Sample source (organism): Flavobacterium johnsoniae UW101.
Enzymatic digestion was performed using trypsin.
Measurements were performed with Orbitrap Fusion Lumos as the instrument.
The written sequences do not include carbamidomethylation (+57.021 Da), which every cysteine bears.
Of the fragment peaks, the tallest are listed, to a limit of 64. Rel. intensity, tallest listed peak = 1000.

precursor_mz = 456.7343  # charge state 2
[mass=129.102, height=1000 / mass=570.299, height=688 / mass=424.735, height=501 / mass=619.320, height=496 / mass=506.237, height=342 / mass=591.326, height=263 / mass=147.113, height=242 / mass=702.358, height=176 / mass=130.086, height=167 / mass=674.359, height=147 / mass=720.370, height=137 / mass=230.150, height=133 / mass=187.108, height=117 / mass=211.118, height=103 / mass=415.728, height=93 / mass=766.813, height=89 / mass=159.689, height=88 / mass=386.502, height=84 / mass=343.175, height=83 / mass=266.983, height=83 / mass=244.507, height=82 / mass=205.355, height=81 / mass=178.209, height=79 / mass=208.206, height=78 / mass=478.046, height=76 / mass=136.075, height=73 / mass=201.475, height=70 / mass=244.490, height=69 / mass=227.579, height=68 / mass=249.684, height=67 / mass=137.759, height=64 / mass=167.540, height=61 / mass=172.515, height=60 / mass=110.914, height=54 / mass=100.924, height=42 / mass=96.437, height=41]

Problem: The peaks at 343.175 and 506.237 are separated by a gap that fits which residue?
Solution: A residue mass of 163.063, that of tyrosine (Y), matches the observed gap of 163.062.

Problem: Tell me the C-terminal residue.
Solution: K, lysine.

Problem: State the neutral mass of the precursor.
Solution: Neutral mass = 2 × (m/z − 1.00728) = 911.454 Da.

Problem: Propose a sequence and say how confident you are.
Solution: ARDYLM(+15.99)K
Reliability: high
Lower-ranked matches: none in contention

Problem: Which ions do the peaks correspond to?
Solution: y1-H2O = 129.102, y1-NH3 = 130.086, immonium Y = 136.075, y1 = 147.113, b2-NH3 = 211.118, y2-CH4SO = 230.150, b3 = 343.175, precursor-CH4SO²⁺ = 424.735, b4 = 506.237, y4 = 570.299, a5 = 591.326, b5 = 619.320, b6-CH4SO = 702.358

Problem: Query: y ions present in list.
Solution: y1 and y4.